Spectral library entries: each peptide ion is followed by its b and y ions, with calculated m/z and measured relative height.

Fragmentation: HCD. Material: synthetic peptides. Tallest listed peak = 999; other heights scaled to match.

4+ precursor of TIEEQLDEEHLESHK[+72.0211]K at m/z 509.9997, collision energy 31
[147.113, 265] [y1]
[215.139, 662] [b2]
[317.507, 16] [y7+++]
[344.182, 97] [b3]
[347.229, 235] [y2]
[407.227, 20] [y6++]
[441.877, 30] [y10+++]
[473.224, 97] [b4]
[475.756, 186] [y7++]
[479.572, 43] [y11+++]
[484.288, 63] [y3]
[540.278, 86] [y8++]
[565.272, 15] [y13+++]
[571.320, 169] [y4]
[601.283, 87] [b5]
[604.799, 233] [y9++]
[612.773, 6] [b10++]
[645.981, 6] [y15+++]
[662.312, 999] [y10++]
[700.362, 186] [y5]
[718.854, 508] [y11++]
[782.884, 150] [y12++]
[813.446, 166] [y6]
[847.405, 4] [y13++]
[911.926, 10] [y14++]
[950.505, 88] [y7]
[958.436, 10] [b8]
[1079.548, 11] [y8]
[1208.591, 14] [y9]
[1323.618, 20] [y10]

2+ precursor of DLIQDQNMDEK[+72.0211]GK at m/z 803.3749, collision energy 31
[147.113, 167] [y1]
[204.134, 288] [y2]
[229.118, 999] [b2]
[342.202, 222] [b3]
[404.250, 218] [y3]
[470.261, 51] [b4]
[533.293, 207] [y4]
[568.748, 1] [y9++]
[585.288, 25] [b5]
[632.777, 21] [y10++]
[648.320, 262] [y5]
[689.319, 31] [y11++]
[713.346, 19] [b6]
[779.360, 137] [y6]
[827.389, 14] [b7]
[893.403, 216] [y7]
[958.430, 9] [b8]
[1021.462, 115] [y8]
[1136.489, 450] [y9]
[1264.547, 247] [y10]
[1377.631, 43] [y11]
[1402.615, 1] [b11]

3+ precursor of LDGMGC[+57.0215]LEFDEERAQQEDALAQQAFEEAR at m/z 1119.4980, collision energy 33
[175.119, 561] [y1]
[229.118, 250] [b2]
[246.156, 649] [y2]
[286.140, 999] [b3]
[504.241, 204] [y4]
[722.347, 342] [y6]
[850.405, 279] [y7]
[978.464, 538] [y8]
[1045.499, 223] [y18++]
[1049.501, 641] [y9]
[1162.585, 243] [y10]
[1233.622, 568] [y11]
[1305.589, 323] [y22++]

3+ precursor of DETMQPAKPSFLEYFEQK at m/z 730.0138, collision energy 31
[147.113, 249] [y1]
[245.077, 999] [b2]
[275.171, 234] [y2]
[346.124, 802] [b3]
[357.676, 10] [y5++]
[404.214, 132] [y3]
[422.198, 34] [y6++]
[477.165, 77] [b4]
[478.740, 31] [y7++]
[551.282, 264] [y4]
[552.274, 103] [y8++]
[605.224, 70] [b5]
[644.316, 116] [y10++]
[708.364, 211] [y11++]
[714.346, 398] [y5]
[743.882, 114] [y12++]
[773.313, 43] [b7]
[792.409, 588] [y13++]
[843.388, 225] [y6]
[856.438, 79] [y14++]
[901.408, 7] [b8]
[921.958, 73] [y15++]
[956.472, 139] [y7]
[972.482, 73] [y16++]
[998.461, 15] [b9]
[1085.493, 12] [b10]
[1103.541, 40] [y8]
[1190.573, 63] [y9]
[1232.562, 8] [b11]
[1287.626, 692] [y10]
[1415.721, 4] [y11]
[1486.758, 18] [y12]
[1583.810, 46] [y13]

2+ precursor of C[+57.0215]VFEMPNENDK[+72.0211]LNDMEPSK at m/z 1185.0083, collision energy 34
[147.113, 198] [y1]
[331.198, 999] [y3]
[591.281, 162] [y5]
[820.351, 383] [y7]
[933.435, 207] [y8]
[1133.551, 197] [y9]
[1702.759, 500] [y14]

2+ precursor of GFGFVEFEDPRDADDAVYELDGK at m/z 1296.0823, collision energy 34
[147.113, 155] [y1]
[204.134, 999] [y2]
[205.097, 365] [b2]
[262.119, 472] [b3]
[319.161, 463] [y3]
[409.187, 204] [b4]
[432.245, 381] [y4]
[508.255, 98] [b5]
[561.288, 203] [y5]
[724.351, 244] [y6]
[782.368, 132] [y14++]
[894.457, 73] [y8]
[1028.436, 81] [b9]
[1281.590, 72] [b11]
[1563.729, 264] [y14]
[1768.745, 55] [b16]